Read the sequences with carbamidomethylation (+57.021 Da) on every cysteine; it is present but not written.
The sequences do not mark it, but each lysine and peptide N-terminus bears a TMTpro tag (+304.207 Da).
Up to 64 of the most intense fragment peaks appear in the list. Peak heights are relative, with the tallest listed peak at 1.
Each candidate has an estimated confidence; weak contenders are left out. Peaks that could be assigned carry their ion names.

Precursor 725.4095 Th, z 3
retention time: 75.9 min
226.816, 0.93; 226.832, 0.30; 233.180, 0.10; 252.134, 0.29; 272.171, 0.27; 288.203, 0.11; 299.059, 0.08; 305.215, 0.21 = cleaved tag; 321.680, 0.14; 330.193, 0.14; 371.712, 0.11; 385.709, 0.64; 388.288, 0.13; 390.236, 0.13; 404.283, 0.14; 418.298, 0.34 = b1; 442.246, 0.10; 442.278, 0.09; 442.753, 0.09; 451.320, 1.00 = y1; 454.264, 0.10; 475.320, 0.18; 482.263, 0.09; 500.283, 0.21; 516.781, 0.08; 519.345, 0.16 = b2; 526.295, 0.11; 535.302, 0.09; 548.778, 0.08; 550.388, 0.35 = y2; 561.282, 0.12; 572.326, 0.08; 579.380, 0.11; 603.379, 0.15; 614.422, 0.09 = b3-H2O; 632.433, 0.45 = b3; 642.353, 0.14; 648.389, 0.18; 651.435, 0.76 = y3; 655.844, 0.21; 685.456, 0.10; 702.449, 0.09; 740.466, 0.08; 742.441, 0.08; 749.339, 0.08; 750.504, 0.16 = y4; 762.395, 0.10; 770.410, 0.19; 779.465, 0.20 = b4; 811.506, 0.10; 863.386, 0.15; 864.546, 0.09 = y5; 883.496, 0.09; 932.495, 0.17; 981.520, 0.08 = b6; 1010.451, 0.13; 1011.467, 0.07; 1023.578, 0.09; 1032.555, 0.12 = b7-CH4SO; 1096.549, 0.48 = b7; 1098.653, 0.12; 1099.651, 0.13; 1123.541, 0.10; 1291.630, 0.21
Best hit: LTLM(ox)SDDLTNVTVK, 99%
PTMs: oxidation on M4; Formula: C82[13C]14H166N18[15N]4O31S; Theoretical neutral mass: 2173.2161 Da; Intensity explained: 37%; Backbone bonds with an ion: 11 of 13; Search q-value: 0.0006; Stretches of unproven order: S5-D6, L8-T9

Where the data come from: Protease: trypsin. Source instrument: Orbitrap Fusion Lumos.